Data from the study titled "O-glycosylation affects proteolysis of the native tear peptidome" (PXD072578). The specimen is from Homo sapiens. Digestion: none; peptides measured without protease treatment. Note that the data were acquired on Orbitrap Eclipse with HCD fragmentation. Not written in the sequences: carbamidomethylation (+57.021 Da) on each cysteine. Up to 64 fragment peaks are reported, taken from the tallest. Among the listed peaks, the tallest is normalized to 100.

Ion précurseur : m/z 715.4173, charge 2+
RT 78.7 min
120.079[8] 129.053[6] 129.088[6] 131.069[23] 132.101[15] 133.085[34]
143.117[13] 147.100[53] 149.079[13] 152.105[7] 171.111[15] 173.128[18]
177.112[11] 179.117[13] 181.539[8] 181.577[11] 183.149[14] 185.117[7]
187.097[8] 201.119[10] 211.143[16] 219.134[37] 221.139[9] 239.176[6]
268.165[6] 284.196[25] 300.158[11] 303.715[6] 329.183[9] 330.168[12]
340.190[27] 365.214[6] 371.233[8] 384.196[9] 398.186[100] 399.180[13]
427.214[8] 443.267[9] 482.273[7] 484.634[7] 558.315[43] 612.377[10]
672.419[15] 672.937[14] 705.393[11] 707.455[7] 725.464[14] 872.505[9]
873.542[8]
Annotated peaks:
m/z 132.10: y1
m/z 219.13: y2
m/z 558.32: y5
m/z 705.39: y6
m/z 171.11: b2
m/z 284.20: b3
m/z 612.38: b6
m/z 725.46: b7
m/z 330.17: y3-18
m/z 707.46: b7-18
m/z 143.12: a2
m/z 329.18: int LSQ
m/z 340.19: int PLE
m/z 120.08: F immonium
Putative peptide: AVILSQLFPLESI
Conf.: very high
Calculated mass: 1428.8228 Da | Explained intensity: 33% | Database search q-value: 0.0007 | Protein match: Opiorphin prepropeptide (OPRPN, Q99935) | Taxon: Homo sapiens | Measured neutral mass: 1428.820 Da